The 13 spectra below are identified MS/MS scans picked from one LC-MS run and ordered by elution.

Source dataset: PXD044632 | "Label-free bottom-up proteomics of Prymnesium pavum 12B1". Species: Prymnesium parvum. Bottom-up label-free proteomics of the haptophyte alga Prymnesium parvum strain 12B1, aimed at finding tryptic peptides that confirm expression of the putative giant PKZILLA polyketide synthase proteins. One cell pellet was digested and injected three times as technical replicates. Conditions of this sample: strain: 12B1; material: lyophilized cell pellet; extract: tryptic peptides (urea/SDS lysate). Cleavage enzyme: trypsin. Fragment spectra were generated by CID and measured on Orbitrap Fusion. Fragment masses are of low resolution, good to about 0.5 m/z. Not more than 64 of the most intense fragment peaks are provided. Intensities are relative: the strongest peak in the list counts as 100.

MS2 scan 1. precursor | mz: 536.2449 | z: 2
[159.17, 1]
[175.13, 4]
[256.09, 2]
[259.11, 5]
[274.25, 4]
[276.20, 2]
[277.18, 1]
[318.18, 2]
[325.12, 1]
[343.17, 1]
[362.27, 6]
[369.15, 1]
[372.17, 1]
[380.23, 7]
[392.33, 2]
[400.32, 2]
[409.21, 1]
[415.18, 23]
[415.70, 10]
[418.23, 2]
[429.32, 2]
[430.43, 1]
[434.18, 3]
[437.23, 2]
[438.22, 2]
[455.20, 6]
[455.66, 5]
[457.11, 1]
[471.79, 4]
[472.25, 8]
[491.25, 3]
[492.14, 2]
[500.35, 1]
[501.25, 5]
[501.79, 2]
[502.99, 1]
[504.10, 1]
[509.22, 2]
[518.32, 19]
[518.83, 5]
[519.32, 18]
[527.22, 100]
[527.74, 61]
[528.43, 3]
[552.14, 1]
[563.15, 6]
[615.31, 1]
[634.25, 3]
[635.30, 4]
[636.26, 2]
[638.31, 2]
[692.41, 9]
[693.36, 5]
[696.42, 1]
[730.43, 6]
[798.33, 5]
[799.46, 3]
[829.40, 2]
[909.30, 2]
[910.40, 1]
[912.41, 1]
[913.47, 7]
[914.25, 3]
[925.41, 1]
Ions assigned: y1 +R (175.13), y2 +V (274.25), y3 +C[Carbamidomethyl] (434.18), y5 +EE (692.41), y6(2+) +H (415.18), y7(2+) +L (471.79), b3 +ELH (380.23), b6 +EEC[Carbamidomethyl] (798.33), b3-18 (362.27), b4-18 (491.25), parent-18(2+) (527.22)
Peptide call: ELHEEC[Carbamidomethyl]VR
Reliability: 99%
Monoisotopic mass: 1070.4815 Da
Share of listed intensity explained: 41%
Neutral mass: 1070.475 Da

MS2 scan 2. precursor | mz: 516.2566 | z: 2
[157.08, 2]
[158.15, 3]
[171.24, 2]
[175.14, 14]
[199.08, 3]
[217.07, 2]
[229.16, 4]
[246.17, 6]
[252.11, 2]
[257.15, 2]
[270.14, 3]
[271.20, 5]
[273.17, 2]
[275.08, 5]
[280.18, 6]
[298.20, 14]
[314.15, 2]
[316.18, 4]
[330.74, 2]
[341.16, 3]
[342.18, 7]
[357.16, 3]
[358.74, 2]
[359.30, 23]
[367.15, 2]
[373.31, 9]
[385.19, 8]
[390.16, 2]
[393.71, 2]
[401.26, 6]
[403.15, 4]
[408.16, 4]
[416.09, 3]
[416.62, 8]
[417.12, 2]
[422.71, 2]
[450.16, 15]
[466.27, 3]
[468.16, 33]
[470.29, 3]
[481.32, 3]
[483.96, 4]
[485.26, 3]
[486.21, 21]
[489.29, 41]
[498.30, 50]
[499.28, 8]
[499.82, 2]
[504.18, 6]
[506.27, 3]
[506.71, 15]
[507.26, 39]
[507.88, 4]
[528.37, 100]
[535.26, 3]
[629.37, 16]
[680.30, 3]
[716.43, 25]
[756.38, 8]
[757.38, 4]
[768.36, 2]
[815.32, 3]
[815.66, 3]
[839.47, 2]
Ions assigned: y1 +R (175.14), y2 +A (246.17), y5 +PNA (528.37), y6 +T (629.37), y7 +S (716.43), b2 +ES (217.07), b3 +V (316.18), b4 +S (403.15), b5 +T (504.18), y1-17 (158.15), y2-17 (229.16), b2-18 (199.08), b3-18 (298.20), b4-18 (385.19), b5-18 (486.21), b8-18 (768.36), b9-18 (839.47), parent-18(2+) (507.26)
Peptide call: ESVSTPNAAR
Reliability: 99%
Monoisotopic mass: 1030.5043 Da
Share of listed intensity explained: 46%
Neutral mass: 1030.499 Da

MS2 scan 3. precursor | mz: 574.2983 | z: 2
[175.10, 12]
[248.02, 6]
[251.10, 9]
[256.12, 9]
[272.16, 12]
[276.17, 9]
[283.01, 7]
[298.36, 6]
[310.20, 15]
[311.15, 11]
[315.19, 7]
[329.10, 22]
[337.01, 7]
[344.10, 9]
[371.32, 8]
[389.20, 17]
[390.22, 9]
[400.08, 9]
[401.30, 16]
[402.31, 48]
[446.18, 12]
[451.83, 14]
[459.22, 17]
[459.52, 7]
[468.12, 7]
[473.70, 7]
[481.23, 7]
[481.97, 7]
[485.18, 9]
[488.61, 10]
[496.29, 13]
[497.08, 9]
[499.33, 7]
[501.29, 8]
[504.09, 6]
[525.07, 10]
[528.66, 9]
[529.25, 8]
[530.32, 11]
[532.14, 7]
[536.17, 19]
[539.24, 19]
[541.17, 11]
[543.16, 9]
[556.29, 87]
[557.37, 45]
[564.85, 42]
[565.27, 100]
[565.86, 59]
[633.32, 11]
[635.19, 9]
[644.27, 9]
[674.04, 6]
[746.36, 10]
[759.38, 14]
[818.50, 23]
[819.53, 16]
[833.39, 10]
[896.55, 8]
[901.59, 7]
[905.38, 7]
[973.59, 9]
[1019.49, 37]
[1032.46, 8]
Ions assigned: y1 +R (175.10), y3 +TI (389.20), y5 +ED (633.32), y6 +I (746.36), y7 +S (833.39), y8(2+) +E (481.97), y9 +G (1019.49), b3 +KGE (315.19), b4 +S (402.31), b6 +IE (644.27), b7 +D (759.38), b9 +TI (973.59), parent-18(2+) (565.27)
Peptide call: KGESIEDTIR
Reliability: 99%
Monoisotopic mass: 1146.5881 Da
Share of listed intensity explained: 29%
Neutral mass: 1146.582 Da

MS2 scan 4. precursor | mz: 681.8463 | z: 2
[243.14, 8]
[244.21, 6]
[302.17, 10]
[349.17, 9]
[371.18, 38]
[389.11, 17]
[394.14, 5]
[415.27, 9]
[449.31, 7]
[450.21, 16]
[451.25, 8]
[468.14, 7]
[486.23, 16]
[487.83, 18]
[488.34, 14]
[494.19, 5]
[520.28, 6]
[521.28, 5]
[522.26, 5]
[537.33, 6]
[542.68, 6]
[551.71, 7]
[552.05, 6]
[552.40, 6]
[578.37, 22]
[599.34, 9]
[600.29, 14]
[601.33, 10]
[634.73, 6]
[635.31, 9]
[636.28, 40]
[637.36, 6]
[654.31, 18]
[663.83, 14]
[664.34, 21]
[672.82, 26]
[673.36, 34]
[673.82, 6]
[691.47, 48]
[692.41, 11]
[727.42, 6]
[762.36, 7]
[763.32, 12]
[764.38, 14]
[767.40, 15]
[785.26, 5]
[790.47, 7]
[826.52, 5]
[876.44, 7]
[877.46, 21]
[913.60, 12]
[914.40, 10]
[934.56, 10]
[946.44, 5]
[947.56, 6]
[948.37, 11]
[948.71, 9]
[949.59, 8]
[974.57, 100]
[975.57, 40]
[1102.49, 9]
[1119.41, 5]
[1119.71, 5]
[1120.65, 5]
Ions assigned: y3 +TTK (349.17), y4 +T (450.21), y5 +Q (578.37), y6 +I (691.47), y7 +V (790.47), y8 +S (877.46), y9 +P (974.57), y9(2+) (487.83), y10 +Q (1102.49), y10(2+) (552.05), b3 +EMQ (389.11), b4 +P (486.23), b7 +SVI (785.26), b8 +Q (913.60), b2-18 (243.14), b3-18 (371.18), b4-18 (468.14), b6-18 (654.31), b7-18 (767.40), parent-18(2+) (672.82), y6+i (692.41), y9+i (975.57)
Peptide call: EMQPSVIQTTTK
Reliability: 99%
Monoisotopic mass: 1361.6861 Da
Share of listed intensity explained: 54%
Neutral mass: 1361.678 Da

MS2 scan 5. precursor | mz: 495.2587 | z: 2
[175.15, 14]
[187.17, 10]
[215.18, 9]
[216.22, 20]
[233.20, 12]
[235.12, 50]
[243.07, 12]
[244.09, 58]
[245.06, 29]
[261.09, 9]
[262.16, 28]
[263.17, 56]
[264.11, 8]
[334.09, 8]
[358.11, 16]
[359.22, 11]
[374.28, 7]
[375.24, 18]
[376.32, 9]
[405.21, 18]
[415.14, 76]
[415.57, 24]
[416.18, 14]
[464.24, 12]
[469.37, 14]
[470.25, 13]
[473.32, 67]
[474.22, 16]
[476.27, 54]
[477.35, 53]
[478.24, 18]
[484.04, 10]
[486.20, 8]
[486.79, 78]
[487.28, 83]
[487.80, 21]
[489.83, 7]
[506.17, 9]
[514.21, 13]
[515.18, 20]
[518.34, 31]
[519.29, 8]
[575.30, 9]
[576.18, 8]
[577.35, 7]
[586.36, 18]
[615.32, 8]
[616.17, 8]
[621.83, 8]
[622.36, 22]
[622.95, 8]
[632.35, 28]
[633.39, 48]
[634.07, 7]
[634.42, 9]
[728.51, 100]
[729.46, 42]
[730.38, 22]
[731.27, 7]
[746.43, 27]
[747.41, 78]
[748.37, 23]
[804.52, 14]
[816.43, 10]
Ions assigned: y1 +R (175.15), y2 +S (262.16), y3 +I (375.24), y4 +T (476.27), y5 +V (575.30), y6 +G (632.35), y7 +N (746.43), b2 +GW (244.09), b3 +N (358.11), b4 +G (415.14), b5 +V (514.21), b7 +TI (728.51), b7+i (729.46)
Peptide call: GWNGVTISR
Reliability: 99%
Monoisotopic mass: 988.5090 Da
Share of listed intensity explained: 31%
Neutral mass: 988.503 Da

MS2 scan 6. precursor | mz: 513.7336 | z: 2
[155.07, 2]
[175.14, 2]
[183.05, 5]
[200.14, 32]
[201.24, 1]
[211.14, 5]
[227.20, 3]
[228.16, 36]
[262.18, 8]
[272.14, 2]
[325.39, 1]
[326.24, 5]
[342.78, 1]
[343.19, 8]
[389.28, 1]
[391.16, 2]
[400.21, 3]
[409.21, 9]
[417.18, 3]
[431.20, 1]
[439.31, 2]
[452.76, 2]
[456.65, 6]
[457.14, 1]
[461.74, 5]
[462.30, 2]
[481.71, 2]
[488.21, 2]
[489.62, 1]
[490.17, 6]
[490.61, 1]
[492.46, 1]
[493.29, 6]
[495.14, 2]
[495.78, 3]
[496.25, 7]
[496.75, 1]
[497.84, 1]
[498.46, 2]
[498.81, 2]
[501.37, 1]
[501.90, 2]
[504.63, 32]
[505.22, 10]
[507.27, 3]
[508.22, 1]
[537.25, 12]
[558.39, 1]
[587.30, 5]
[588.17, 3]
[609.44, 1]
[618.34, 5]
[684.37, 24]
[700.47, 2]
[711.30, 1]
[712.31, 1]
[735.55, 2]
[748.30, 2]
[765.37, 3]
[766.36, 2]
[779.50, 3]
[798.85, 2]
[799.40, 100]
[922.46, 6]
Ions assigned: y2 +SR (262.18), y3 +M[Oxidation] (409.21), y4 +Q (537.25), y5 +F (684.37), y6 +D (799.40), y6(2+) (400.21), y7(2+) +L (456.65), b2 +NL (228.16), b3 +D (343.19), b4 +F (490.17), b5 +Q (618.34), b6 +M[Oxidation] (765.37), b2-17 (211.14), b3-17 (326.24), b6-17 (748.30), a2 (200.14), parent-18(2+) (504.63)
Peptide call: NLDFQM[Oxidation]SR
Reliability: 99%
Monoisotopic mass: 1025.4600 Da
Share of listed intensity explained: 72%
Neutral mass: 1025.453 Da

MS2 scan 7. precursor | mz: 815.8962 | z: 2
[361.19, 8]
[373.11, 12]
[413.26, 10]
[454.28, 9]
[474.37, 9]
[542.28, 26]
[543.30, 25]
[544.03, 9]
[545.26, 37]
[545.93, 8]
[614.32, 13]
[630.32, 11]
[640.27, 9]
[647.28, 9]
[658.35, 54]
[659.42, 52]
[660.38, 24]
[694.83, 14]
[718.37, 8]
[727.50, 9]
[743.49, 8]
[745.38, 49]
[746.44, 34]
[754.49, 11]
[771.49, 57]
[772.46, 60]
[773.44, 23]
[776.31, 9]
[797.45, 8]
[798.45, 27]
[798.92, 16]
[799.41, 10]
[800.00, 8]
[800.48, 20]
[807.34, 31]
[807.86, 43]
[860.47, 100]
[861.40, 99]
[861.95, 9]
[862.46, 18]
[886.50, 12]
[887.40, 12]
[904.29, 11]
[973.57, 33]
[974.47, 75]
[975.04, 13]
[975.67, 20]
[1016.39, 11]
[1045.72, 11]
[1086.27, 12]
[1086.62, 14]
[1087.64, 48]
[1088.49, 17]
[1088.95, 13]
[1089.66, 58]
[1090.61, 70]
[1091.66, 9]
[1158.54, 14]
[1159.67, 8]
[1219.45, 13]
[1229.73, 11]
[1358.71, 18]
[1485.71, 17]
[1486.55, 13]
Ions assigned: y7 (745.38), y8 +D (860.47), y9 +I (973.57), y10 +L (1086.62), y10(2+) (544.03), b4 (474.37), b5 +A (545.26), b6 +L (658.35), b7 +I (771.49), b8 +D (886.50), b6-18 (640.27), a7 (743.49), y6-18 or a6 (630.32), parent-18(2+) (807.34), parent-17(2+) (807.86)
Peptide call: LC[Carbamidomethyl]EAALIDPDSEAVK
Reliability: 90%
Monoisotopic mass: 1629.7920 Da
Share of listed intensity explained: 31%
Neutral mass: 1629.778 Da

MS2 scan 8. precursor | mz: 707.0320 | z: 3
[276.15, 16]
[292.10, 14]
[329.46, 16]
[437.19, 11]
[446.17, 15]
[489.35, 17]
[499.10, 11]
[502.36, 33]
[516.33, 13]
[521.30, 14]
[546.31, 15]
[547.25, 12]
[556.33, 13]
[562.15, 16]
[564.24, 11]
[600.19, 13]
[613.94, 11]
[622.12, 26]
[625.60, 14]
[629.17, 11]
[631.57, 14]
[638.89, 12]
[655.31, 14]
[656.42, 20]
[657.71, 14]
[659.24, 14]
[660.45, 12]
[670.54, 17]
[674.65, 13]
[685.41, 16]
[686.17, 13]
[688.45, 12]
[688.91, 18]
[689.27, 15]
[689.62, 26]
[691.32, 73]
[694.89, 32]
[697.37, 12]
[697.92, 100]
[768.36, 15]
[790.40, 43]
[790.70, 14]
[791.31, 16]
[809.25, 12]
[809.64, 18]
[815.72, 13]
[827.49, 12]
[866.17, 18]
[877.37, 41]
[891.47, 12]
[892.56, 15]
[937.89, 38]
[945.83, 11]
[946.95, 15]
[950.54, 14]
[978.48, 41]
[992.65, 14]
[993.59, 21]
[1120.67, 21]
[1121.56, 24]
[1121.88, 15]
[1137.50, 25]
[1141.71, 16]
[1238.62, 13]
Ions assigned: y3 +WQR (489.35), y5 +DS (691.32), y6 +V (790.40), y7 +S (877.37), y8 +T (978.48), y16(2+) (809.64), y18(2+) +FQ (946.95), b4 (502.36), b12 (1141.71), b13(2+) +T (622.12), b14-18(2+) (656.42)
Peptide call: LLFQGKPGAASATSVDSWQR
Reliability: 90%
Monoisotopic mass: 2118.0858 Da
Share of listed intensity explained: 28%
Neutral mass: 2118.074 Da

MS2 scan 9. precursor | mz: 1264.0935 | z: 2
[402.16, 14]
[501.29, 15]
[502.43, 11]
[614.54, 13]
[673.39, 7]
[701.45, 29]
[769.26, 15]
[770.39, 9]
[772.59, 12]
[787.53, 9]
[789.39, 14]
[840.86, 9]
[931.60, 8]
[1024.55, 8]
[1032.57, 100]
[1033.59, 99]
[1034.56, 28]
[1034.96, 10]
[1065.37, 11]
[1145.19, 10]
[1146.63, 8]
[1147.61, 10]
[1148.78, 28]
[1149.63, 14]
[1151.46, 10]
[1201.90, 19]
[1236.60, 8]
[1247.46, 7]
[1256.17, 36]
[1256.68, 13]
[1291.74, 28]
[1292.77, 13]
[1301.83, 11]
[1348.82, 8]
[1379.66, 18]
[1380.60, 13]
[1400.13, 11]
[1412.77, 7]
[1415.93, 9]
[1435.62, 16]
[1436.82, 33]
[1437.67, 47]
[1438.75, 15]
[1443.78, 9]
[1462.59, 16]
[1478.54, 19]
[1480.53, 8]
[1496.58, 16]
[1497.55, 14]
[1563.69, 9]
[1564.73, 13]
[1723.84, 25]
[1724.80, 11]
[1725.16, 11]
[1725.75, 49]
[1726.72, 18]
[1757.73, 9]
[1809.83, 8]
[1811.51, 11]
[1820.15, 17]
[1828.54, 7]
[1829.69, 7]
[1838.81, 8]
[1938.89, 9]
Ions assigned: y4 (402.16), y5 +V (501.29), y6 +L (614.54), y7 +S (701.45), y8 +A (772.59), y10 +PY (1032.57), y11 +D (1147.61), y13 +GS (1291.74), y15 +GS (1435.62), y16 +Q (1563.69), y17 +C[Carbamidomethyl] (1723.84), b11 (1236.60), b13 +GS (1380.60), b6-18 (673.39), b14-17 (1478.54), b17-17 (1809.83), y13+i (1292.77), y17+i (1724.80)
Peptide call: QVTTC[Carbamidomethyl]TIC[Carbamidomethyl]QGSGSDPYASLVAGVR
Reliability: 99%
Monoisotopic mass: 2526.1843 Da
Share of listed intensity explained: 32%
Neutral mass: 2526.172 Da

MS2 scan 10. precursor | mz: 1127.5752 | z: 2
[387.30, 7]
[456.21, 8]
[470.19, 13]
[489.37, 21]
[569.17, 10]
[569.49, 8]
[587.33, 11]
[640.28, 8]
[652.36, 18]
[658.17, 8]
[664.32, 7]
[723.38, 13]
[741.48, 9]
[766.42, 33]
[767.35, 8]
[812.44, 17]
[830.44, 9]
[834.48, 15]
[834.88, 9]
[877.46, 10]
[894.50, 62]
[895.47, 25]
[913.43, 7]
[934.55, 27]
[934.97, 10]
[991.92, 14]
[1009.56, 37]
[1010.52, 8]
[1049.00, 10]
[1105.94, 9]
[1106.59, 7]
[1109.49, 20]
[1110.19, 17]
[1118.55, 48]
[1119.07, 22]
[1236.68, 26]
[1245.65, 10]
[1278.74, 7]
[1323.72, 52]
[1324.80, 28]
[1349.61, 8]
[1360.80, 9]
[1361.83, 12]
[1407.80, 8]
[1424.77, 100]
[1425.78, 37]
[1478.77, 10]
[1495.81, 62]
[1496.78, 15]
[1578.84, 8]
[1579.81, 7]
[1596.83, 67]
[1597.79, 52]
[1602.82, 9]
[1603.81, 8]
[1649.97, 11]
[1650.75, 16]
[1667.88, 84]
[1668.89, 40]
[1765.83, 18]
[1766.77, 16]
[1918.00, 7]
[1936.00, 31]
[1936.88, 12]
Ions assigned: y5 (489.37), y6 +Y (652.36), y7 +N (766.42), y8 +K (894.50), y9 +D (1009.56), y11 +NL (1236.68), y12 +S (1323.72), y13 +T (1424.77), y14 +A (1495.81), y15 +T (1596.83), y16 +A (1667.88), y16(2+) (834.48), y18(2+) +TV (934.55), y19(2+) +D (991.92), b4 (387.30), b6 +TV (587.33), b7 +A (658.17), b9 +TA (830.44), b13 (1245.65), b14 +D (1360.80), b16 +KN (1602.82), b17 +Y (1765.83), b19 +GI (1936.00), y8-17 (877.46), y13-17 (1407.80), y14-17 (1478.77), y15-18 (1578.84), b5-18 (470.19), b6-18 (569.17), b7-18 (640.28), b8-18 (741.48), b9-18 (812.44), b10-18 (913.43), b19-18 (1918.00), parent-18(2+) (1118.55), y7+i (767.35), y8+i (895.47), y9+i (1010.52), y12+i (1324.80), y13+i (1425.78), y14+i (1496.78), y15+i (1597.79), b16+i (1603.81), y16+i (1668.89), b17+i (1766.77), b19+i (1936.88)
Peptide call: SALDTVATATSNLDKNYGITAK
Reliability: 99%
Monoisotopic mass: 2253.1489 Da
Share of listed intensity explained: 85%
Neutral mass: 2253.136 Da

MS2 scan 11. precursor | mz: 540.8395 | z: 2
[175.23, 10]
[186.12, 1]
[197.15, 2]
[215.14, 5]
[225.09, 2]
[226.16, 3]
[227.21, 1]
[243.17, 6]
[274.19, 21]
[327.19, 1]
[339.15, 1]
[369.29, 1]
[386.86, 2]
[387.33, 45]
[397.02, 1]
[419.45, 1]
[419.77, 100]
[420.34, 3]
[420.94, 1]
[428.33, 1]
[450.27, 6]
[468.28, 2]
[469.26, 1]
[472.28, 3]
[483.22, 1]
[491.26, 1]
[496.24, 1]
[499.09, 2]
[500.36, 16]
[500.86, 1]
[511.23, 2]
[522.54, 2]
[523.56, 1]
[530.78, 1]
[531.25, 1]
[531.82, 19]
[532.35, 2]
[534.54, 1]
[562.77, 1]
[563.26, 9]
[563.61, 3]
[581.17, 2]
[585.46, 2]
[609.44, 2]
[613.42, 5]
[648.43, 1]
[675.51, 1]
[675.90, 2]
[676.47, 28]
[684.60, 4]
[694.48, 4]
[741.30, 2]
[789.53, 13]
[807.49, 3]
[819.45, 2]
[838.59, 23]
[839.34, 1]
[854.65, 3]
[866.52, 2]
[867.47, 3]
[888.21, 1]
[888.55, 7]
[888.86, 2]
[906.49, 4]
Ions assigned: y1 +R (175.23), y2 +V (274.19), y3 +L (387.33), y4 +L (500.36), y5 +L (613.42), y7 +PQ (838.59), y7(2+) (419.77), b2 +EL (243.17), b6 (694.48), b7 +L (807.49), b8 +V (906.49), b2-17 (226.16), b4-18 (450.27), b5-18 (563.26), b6-18 (676.47), b7-18 (789.53), b8-18 (888.55), a2 (215.14), parent-18(2+) (531.82)
Peptide call: ELPQLLLVR
Reliability: 99%
Monoisotopic mass: 1079.6703 Da
Share of listed intensity explained: 81%
Neutral mass: 1079.664 Da

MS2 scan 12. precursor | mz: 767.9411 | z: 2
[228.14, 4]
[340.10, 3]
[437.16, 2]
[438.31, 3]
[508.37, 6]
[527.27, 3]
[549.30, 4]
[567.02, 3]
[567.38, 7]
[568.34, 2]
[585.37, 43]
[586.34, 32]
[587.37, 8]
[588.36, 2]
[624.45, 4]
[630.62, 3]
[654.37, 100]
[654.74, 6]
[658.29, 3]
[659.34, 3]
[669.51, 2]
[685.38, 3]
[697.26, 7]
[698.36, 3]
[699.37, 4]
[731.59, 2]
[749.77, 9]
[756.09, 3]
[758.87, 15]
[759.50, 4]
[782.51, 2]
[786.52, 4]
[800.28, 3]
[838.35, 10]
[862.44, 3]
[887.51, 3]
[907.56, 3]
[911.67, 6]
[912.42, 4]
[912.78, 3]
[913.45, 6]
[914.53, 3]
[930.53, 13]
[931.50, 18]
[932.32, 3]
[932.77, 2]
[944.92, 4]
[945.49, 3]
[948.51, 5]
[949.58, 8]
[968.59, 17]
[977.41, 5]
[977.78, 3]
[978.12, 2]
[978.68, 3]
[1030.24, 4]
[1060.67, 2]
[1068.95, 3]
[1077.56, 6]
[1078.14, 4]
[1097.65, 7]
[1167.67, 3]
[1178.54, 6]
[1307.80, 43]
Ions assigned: y9 (911.67), y10 +G (968.59), y11 +E (1097.65), y13 +PL (1307.80), y13(2+) (654.37), b2 +VQ (228.14), b4 +PL (438.31), b5 +E (567.38), b6 +G (624.45), b5-18 (549.30), b9-18 (887.51), parent-18(2+) (758.87), b5+i (568.34)
Peptide call: VQPLEGPALIEAIGK
Reliability: 90%
Monoisotopic mass: 1533.8766 Da
Share of listed intensity explained: 42%
Neutral mass: 1533.868 Da

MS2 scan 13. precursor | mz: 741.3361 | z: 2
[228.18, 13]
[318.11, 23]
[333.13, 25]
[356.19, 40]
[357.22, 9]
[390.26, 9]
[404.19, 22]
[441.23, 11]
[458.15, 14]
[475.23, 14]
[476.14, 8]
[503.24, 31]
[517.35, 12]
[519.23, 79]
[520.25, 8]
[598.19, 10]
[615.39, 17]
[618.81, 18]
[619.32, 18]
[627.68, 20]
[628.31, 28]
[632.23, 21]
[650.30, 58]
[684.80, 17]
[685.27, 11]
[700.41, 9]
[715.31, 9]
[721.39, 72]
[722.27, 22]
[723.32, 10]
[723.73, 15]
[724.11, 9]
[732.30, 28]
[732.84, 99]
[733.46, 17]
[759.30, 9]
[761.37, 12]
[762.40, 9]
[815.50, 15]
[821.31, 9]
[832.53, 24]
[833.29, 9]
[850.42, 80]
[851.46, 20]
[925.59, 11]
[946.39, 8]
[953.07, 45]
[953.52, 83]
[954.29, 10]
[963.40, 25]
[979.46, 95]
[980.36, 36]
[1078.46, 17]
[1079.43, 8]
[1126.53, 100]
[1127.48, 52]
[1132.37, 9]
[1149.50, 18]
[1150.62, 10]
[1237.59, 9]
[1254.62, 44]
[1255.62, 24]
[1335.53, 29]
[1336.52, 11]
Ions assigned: y2 +WK (333.13), y3 +A (404.19), y4 +D (519.23), y5 +M (650.30), y6 +A (721.39), y7 +E (850.42), y8 +E (979.46), y9 +F (1126.53), y10 +Q (1254.62), y10(2+) (627.68), y11(2+) +N (684.80), b2 +LN (228.18), b3 +Q (356.19), b4 +F (503.24), b5 +E (632.23), b6 +E (761.37), b8 +AM (963.40), b9 +D (1078.46), b10 +A (1149.50), b11 +W (1335.53), b8-17 (946.39), b10-17 (1132.37), a4 (475.23), parent-18(2+) (732.30), b3+i (357.22), y4+i (520.25), y6+i (722.27), y7+i (851.46), y8+i (980.36), b9+i (1079.43), y9+i (1127.48), b10+i (1150.62), y10+i (1255.62), b11+i (1336.52)
Peptide call: LNQFEEAMDAWK
Reliability: 99%
Monoisotopic mass: 1480.6657 Da
Share of listed intensity explained: 65%
Neutral mass: 1480.658 Da